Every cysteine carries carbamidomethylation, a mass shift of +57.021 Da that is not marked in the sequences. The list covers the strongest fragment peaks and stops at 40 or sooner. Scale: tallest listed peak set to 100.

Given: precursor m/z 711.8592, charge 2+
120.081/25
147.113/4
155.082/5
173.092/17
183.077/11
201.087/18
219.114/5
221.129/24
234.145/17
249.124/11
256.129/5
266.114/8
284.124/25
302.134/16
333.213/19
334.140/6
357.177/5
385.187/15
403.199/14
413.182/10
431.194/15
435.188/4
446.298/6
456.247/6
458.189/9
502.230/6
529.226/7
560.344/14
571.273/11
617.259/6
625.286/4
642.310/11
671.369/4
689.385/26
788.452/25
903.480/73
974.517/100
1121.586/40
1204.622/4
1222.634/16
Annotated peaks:
y1+ +K: 147.113
y2+ +S: 234.145
y3+ +V: 333.213
y4+ +I: 446.298
y5+ +N: 560.344
y6+ +E: 689.385
y7+ +V: 788.452
y8+ +D: 903.480
y9+ +A: 974.517
y10+ +F: 1121.586
y11+ +T: 1222.634
b2+ +EA: 201.087
b3+ +T: 302.134
y6-H2O+: 671.369
y11-H2O+: 1204.622
b2-H2O+: 183.077
b3-H2O+: 284.124
b4-H2O+: 431.194
b5-H2O+: 502.230
b6-H2O+: 617.259
a2+: 173.092
int(FA): 219.114
int(TF-CO): 221.129
int(TF): 249.124
int(FAD): 334.140
int(ENI): 357.177
int(TFAD): 435.188
int(VENI): 456.247
int(DVEN): 458.189
imm F: 120.081
Best candidate: EATFADVENIVSK (high)
Mods: none
Formula: C62H99N15O23
Calculated mass: 1421.7038 Da
Precursor error: +0.0 ppm
Share of listed intensity explained: 86%
Bond coverage: 11 of 12
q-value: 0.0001
From protein: Glycogen debranching enzyme (LOC113495376, A0A7E5VNL0)

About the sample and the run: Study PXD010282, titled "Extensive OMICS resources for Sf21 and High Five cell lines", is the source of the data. Species listed for the study: Spodoptera frugiperda and Trichoplusia ni. Experimental condition: strain: High Five; material: cells; extract: tryptic peptides, high pH reversed-phase prefractionated; method: MaxQuant Andromeda peak list, HCD FTMS. The peptides result from digestion with trypsin. The peak lists were processed by MaxQuant, which moves fragments of known charge to their 1+ m/z.